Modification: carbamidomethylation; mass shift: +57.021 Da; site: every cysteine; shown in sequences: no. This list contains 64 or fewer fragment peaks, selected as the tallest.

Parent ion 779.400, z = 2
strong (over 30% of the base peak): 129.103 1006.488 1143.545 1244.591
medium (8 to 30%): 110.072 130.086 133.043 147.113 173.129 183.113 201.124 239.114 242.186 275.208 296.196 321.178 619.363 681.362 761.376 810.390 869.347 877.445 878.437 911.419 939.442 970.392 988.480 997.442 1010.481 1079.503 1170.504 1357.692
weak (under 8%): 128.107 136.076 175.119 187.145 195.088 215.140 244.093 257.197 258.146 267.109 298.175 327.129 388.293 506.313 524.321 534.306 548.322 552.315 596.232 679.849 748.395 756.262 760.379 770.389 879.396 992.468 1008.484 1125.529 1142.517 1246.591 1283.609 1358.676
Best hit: VTLTHEEEACLKK [99%]
Mods: only the fixed ones
Monoisotopic mass: 1556.7868 Da
Explained intensity: 80%
Cleavages seen: 11 of 12
Protein: Lactate dehydrogenase A (LDHA, A0AC11ENG0)
Protein's organism: Ovis aries
Order not shown by the fragments: V1-T2
Peak identities: y1 (147.113), y2 (275.208), y3 (388.293), y4 (548.322), y5 (619.363), y6 (748.395), y7 (877.445), y8 (1006.488), y9 (1143.545), y10 (1244.591), y11 (1357.692), b2 (201.124), b5 (552.315), b6 (681.362), b7 (810.390), b8 (939.442), b9 (1010.481), b10 (1170.504), b11 (1283.609), y1-H2O (129.103), y1-NH3 (130.086), y2-H2O (257.197), y8-H2O (988.480), y9-H2O (1125.529), b2-H2O (183.113), b3-H2O (296.196), b5-H2O (534.306), b9-H2O (992.468), a2 (173.129), a5 (524.321), a10 (1142.517), parent-H2O²⁺ (770.389), TL-CO internal (187.145), TL internal (215.140), TH internal (239.114), LK internal (242.186), HE internal (267.109), Imm-H (110.072), Imm-C(cam) (133.043)

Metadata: Sample organism: Ovis aries. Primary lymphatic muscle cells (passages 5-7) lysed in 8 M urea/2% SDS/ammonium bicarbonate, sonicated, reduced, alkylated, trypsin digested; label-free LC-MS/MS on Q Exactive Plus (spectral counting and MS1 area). Conditions of this sample: material: primary lymphatic muscle cells (cultured); medium: DMEM high glucose with 10% fetal bovine serum; pooling: cells pooled from three sheep by leg of origin. Proteins were digested with trypsin.